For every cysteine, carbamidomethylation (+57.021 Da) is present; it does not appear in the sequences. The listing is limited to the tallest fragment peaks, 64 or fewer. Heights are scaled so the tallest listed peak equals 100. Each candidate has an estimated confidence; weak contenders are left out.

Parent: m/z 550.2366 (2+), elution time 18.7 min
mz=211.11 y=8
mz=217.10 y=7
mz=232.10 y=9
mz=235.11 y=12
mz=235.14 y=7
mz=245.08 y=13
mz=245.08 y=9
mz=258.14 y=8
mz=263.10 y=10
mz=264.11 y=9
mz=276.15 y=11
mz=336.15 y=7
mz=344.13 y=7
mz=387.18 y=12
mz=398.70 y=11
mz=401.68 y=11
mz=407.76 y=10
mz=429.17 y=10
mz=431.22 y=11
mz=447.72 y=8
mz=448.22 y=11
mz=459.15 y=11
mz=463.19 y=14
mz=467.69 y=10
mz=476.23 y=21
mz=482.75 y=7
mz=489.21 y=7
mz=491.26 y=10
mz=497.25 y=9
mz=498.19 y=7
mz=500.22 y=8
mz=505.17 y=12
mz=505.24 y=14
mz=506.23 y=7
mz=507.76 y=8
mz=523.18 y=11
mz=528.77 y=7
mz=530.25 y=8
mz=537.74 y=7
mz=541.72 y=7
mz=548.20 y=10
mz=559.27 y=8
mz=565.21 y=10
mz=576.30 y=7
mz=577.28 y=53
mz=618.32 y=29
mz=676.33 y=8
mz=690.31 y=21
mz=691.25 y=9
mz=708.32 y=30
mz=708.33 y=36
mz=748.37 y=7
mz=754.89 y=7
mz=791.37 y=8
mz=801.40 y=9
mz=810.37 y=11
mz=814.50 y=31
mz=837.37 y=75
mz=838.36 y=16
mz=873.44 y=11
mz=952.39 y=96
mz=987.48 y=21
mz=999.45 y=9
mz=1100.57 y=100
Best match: FDEMTAEEK [confident]
Chemical formula: C46H70N10O19S | Bonds covered: 6 of 8 | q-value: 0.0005 | Protein match: Aminopeptidase (SAMN05444388_101787, A0A1M6Q3V5) | Location: 295-303 | Taxon: Flavobacterium johnsoniae | Measured neutral mass: 1098.459 Da
Matched peaks: 235.11 (a2), 258.14 (y2-H2O), 276.15 (y2), 387.18 (y3-H2O), 467.69 (y8-H2O(2+)), 476.23 (y4), 505.17 (b4-H2O), 523.18 (b4), 541.72 (p-NH3(2+)), 559.27 (y5-H2O), 577.28 (y5), 690.31 (y6-H2O), 708.32 (y6), 837.37 (y7), 952.39 (y8)

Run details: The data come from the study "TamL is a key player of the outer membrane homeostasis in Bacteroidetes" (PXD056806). The sample is from Flavobacterium johnsoniae. The sample: medium: CYE medium. The proteins underwent trypsin digestion. MS/MS acquired on timsTOF Pro.